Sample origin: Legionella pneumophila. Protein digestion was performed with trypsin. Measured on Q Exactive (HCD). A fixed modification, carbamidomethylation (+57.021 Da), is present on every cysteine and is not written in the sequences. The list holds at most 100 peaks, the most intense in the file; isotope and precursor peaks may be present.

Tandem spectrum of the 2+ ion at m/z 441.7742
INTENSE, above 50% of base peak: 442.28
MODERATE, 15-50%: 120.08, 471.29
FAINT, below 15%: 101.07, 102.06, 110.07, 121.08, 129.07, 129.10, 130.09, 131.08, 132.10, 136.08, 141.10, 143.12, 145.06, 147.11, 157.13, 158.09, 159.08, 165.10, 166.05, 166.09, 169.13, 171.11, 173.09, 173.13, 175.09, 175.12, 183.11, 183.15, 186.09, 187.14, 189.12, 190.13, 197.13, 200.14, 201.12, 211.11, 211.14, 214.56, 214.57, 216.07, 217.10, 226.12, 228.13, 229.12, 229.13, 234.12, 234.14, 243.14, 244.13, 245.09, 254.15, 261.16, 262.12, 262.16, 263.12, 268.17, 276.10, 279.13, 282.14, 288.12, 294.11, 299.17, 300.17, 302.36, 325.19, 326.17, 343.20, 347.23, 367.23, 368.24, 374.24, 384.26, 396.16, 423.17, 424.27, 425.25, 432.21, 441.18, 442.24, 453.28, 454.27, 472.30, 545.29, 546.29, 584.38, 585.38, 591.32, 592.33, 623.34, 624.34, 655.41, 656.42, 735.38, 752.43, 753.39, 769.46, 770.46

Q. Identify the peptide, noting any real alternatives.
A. INAIPINK 0.99

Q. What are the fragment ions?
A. y1-H2O 129.10, y1-NH3 130.09, y1 147.11, a2 200.14, b2-NH3 211.11, b2 228.13, y2-H2O 243.14, y2-NH3 244.13, y2 261.16, y2 iso1 262.16, b3-NH3 282.14, b3 299.17, b3 iso1 300.17, int PIN 325.19, y3 374.24, y4-H2O 453.28, y4-NH3 454.27, y4 471.29, y4 iso1 472.30, y5 584.38, y5 iso1 585.38, y6 655.41, y6 iso1 656.42, y7-NH3 752.43, y7 769.46, y7 iso1 770.46

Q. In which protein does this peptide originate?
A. Dot/Icm T4SS effector Lem28 (lem28, A0AAN5PGV2), residues 168 to 175 (not unique: other genes encoding it, 2).

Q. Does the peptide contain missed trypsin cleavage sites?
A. No, none.

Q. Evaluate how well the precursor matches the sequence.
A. Against the calculated m/z of 441.7740, the error is +0.4 ppm.

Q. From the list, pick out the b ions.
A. b2 and b3.